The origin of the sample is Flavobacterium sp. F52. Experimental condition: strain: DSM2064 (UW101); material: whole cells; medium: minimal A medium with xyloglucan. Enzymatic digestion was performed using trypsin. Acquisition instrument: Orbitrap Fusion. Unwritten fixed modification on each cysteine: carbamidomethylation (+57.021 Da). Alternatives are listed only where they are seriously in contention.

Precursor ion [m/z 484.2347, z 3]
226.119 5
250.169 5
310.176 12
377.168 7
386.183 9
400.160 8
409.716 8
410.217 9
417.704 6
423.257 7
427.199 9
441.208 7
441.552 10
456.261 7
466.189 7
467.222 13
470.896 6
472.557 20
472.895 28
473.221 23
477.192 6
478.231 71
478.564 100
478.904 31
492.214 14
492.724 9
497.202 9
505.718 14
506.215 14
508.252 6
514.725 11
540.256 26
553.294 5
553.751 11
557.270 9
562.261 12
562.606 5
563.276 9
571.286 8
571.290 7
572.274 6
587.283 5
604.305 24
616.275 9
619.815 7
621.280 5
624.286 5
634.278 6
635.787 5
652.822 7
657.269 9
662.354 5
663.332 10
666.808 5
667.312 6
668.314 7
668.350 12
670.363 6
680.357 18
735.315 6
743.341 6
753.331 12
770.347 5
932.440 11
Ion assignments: 310.176 y2 +YK | 423.257 y3 +L | 680.357 y5 +QE | 932.440 y7 +DH | 540.256 y8++ +F | 604.305 y9++ +K | 634.278 b5 | 514.725 b8++ +HQE | 663.332 y5-NH3 | 753.331 b6-H2O | 377.168 b6-H2O++ | 505.718 b8-H2O++ | 562.261 b9-H2O++ | 478.231 precursor-H2O+++ | 400.160 int(FDH) | 478.564 precursor-H2O+++ isotope | 506.215 b8-H2O++ isotope
Shortlist:
#1 ENKFDHQELYK 99%
Modified residues: none
Mass error: -4.5 ppm
Intensity explained: 47%
Precursor neutral mass: 1449.682 Da
Stretches of unproven order: E1-N2, Q7-E8, Y10-K11